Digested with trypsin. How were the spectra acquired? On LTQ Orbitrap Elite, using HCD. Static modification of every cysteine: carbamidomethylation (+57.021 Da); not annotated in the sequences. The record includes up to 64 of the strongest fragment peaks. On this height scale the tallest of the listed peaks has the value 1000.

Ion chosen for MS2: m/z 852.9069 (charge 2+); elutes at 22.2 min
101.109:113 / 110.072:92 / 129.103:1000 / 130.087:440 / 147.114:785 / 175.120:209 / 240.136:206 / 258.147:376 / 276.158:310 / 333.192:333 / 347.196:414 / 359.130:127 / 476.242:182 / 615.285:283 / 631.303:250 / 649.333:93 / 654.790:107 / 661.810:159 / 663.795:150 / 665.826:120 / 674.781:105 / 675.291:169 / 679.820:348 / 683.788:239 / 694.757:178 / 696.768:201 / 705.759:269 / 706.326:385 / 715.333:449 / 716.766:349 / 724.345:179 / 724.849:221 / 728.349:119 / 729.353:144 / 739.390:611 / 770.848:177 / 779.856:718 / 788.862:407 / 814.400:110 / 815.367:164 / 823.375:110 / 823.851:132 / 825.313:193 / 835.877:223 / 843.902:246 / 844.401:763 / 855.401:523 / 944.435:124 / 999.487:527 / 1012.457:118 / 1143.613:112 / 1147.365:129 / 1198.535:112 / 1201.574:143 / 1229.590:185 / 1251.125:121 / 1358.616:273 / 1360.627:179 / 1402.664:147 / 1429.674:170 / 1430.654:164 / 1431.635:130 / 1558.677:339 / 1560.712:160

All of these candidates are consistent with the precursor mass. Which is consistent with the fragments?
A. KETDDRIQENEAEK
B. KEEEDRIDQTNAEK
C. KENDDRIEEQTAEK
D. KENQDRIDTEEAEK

Answer D: KENQDRIDTEEAEK.

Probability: 99%
Fragment annotation: 101.11 a1 | 129.10 y1-H2O | 130.09 y1-NH3 | 147.11 y1 | 240.14 b2-H2O | 258.15 b2 | 276.16 y2 | 347.20 y3 | 476.24 y4 | 615.29 b5 | 679.82 b11 2+ | 706.33 y6 | 715.33 b12 2+ | 724.35 y12 2+ | 724.85 y12 2+ M+1 | 770.85 b13-H2O 2+ | 779.86 b13 2+ | 788.86 y13 2+ | 843.90 precursor-H2O 2+ | 844.40 precursor-NH3 2+ | 999.49 b8 | 1229.59 b10 | 1358.62 b11 | 1429.67 b12 | 1430.65 y12-NH3 | 1558.68 b13